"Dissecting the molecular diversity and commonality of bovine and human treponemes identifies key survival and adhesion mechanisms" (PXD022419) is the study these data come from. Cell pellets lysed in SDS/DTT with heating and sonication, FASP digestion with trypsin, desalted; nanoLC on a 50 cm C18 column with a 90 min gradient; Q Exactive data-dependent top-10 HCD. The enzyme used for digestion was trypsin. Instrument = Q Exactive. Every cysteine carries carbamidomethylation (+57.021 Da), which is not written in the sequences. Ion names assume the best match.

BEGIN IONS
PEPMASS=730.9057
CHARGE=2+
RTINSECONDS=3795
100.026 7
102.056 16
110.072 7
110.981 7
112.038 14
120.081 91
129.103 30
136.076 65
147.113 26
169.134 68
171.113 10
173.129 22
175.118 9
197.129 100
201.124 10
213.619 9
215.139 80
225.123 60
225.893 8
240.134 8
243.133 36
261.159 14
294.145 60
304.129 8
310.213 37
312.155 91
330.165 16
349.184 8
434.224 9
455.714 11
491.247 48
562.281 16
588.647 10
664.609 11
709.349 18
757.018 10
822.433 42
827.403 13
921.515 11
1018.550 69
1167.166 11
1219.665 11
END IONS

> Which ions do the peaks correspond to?
- 197.129: internal PV
- 120.081: F immonium
- 312.155: b_3-H2O
- 215.139: a_2
- 1018.550: y_10
- 169.134: internal PV-CO
- 225.123: b_2-H2O
- 491.247: y_5
- 822.433: y_8
- 310.213: internal LPV
- 243.133: b_2
- 129.103: y_1-H2O
- 147.113: y_1
- 173.129: internal LS-CO
- 709.349: y_7
- 330.165: b_3
- 102.056: a_1
- 562.281: y_6
- 261.159: internal LF
- 921.515: y_9
- 201.124: internal LS
- 434.224: y_4

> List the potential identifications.
ELSLPVLFAGTGEK
Confidence: very strong

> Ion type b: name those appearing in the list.
b2 and b3.

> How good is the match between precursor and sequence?
Calculation gives m/z 730.9034, hence an error of +3.1 ppm.

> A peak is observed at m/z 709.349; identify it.
m/z 709.349 is assigned as y_7, that is, the last 7 residues (FAGTGEK), charge 1+.

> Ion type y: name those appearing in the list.
y1, y4, y5, y6, y7, y8, y9 and y10.